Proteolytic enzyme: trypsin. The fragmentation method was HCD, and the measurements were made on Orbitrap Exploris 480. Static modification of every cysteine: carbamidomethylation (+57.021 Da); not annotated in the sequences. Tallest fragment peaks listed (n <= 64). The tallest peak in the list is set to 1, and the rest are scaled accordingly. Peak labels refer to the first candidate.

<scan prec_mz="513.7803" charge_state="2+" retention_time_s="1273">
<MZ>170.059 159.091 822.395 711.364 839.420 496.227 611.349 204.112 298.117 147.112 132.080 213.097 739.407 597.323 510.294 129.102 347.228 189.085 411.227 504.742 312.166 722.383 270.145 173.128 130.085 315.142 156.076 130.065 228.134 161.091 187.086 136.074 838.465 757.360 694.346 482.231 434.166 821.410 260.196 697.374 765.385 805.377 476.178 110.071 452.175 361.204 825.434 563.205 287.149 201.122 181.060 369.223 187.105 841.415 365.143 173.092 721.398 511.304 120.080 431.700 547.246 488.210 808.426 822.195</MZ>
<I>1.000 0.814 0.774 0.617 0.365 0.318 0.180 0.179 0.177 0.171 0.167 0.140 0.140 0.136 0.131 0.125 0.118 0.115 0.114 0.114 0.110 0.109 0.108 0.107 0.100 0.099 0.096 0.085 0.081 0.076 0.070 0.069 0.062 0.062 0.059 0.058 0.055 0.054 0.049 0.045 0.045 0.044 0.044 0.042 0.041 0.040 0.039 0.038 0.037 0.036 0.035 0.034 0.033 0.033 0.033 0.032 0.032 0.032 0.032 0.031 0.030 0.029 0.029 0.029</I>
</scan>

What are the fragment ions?
imm(H) (110.071); y1 (156.076); a2 (161.091); b2 (189.085); y2 (213.097); b3-H2O (270.145); y3 (312.166); y7-H2O++ (361.204); y8-NH3++ (411.227); y6 (611.349); y7-H2O (721.398); y7-NH3 (722.383); y7 (739.407); y8 (838.465)

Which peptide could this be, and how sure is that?
TSVQTVVVGH [99%]

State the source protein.
Basement membrane-specific heparan sulfate proteoglycan core protein (HSPG2, P98160), residues 3495 to 3504.